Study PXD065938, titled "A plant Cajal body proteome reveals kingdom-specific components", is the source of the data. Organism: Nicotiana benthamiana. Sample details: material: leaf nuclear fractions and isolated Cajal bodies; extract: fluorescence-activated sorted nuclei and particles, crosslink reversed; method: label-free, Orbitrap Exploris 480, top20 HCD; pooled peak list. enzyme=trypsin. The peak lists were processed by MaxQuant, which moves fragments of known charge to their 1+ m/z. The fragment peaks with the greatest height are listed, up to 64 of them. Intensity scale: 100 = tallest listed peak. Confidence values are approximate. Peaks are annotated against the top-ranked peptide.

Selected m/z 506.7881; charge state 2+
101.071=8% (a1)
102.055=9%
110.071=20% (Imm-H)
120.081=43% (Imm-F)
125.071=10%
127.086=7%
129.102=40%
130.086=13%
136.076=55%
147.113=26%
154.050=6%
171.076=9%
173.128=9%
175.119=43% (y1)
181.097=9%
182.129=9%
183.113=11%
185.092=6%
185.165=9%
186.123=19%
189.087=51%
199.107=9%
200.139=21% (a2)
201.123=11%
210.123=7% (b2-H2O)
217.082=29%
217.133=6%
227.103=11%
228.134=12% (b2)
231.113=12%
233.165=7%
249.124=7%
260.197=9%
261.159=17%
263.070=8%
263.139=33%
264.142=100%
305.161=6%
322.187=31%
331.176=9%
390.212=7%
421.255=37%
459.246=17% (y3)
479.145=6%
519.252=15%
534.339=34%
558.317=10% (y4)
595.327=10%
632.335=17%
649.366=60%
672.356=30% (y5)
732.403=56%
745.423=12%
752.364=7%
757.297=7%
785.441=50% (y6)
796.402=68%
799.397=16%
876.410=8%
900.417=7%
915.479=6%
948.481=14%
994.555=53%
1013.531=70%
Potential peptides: {"QVLNVFHR": "probable, 90%", "QVLNVHFR": "unlikely, 5%"}
The order of two neighbouring residues is in doubt.
Modifications: none; Bonds covered: 5 of 7; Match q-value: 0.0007